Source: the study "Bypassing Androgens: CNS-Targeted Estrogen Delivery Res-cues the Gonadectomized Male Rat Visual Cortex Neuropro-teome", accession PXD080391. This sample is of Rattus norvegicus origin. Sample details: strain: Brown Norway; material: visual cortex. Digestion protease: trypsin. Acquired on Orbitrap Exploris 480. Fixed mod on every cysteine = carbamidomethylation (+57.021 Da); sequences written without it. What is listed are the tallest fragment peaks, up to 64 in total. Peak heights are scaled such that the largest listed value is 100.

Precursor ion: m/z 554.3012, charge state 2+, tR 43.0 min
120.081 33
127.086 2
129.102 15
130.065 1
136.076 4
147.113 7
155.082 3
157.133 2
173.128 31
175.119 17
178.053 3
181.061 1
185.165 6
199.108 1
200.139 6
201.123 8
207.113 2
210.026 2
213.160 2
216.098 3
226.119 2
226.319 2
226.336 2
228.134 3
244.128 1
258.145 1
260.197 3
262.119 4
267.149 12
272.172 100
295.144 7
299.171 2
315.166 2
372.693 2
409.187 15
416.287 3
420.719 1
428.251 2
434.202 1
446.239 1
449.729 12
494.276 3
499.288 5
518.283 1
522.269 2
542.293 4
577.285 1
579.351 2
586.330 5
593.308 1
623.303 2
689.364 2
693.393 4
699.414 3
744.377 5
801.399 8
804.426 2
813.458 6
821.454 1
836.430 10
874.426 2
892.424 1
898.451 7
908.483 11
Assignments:
175.12  y1
272.17  y2
586.33  y5
699.41  y6
813.46  y7
295.14  b2
409.19  b3
522.27  b4
593.31  b5
836.43  b7
267.15  a2
494.28  a4
200.14  int AK
228.13  int NI
244.13  int KD
262.12  int FN
299.17  int NIA
315.17  int AKD
428.25  int IAKD
446.24  int FNIA
120.08  immonium F
Peptide matches:
* FFNIAKDPR (confidence 99%)
Mods: none
Formula: C52H78N14O13
Error: +0.5 ppm
Matched intensity: 56%
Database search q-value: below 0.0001
Organism: Rattus norvegicus
Stretches of unproven order: K6-D7